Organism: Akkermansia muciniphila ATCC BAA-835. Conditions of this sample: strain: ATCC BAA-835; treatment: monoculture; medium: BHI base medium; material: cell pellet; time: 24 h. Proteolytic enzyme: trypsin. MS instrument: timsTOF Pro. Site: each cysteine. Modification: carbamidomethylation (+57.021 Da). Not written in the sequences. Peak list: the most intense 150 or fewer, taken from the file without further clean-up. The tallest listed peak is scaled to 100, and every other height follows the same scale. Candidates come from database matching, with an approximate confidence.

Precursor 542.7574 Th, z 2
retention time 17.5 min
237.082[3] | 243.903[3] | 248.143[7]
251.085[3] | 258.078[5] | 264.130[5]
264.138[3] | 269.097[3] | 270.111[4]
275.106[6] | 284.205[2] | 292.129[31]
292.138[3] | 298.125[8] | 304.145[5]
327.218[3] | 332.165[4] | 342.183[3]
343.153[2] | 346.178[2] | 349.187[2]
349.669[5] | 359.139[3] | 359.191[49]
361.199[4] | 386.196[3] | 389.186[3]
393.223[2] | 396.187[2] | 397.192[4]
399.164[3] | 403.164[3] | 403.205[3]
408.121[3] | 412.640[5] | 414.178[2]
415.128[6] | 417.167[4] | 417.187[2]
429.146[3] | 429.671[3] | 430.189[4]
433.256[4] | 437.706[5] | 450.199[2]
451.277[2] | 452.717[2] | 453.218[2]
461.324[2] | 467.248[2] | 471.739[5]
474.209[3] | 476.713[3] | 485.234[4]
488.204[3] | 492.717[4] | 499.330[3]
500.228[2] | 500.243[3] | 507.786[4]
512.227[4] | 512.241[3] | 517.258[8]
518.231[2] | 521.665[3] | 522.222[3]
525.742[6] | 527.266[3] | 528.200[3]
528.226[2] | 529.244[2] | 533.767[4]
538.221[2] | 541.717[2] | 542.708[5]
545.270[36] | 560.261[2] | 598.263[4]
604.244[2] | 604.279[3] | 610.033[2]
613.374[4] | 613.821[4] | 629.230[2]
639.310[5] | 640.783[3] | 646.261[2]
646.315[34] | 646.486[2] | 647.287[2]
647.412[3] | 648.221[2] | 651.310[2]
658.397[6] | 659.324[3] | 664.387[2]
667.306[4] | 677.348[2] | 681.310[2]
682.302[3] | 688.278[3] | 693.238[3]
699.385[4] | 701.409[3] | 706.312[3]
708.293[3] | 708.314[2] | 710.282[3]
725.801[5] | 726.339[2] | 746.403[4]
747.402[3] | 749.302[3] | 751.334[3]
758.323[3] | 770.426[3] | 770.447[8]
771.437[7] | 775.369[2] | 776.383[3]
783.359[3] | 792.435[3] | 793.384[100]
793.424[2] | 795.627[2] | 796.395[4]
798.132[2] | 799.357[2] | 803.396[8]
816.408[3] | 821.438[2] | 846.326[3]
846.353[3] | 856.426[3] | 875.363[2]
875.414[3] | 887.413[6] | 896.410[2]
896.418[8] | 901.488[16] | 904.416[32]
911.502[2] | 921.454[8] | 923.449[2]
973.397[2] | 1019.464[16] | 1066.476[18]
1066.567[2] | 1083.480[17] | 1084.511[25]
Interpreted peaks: 359.191 [y3], 545.270 [y4], 646.315 [y5], 793.384 [y6], 397.192 [y6^2], 921.454 [y7], 292.129 [b2], 527.266 [y4-18], 775.369 [y6-18], 904.416 [y7-17], 452.717 [y7-17^2], 275.106 [b2-17], 708.314 [b5-18], 264.138 [a2], 1084.511 [prec], 399.164 [internal WPD], 453.218 [y7-17^2 13C]
Potential peptides:
1. YQFTWPDK (0.99)
PTMs: none
Theoretical neutral mass: 1083.5025 Da
Mass error: -2.1 ppm
Bond coverage: 5 of 7
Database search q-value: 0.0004
Taxon: Akkermansia muciniphila
Observed mass: 1083.500 Da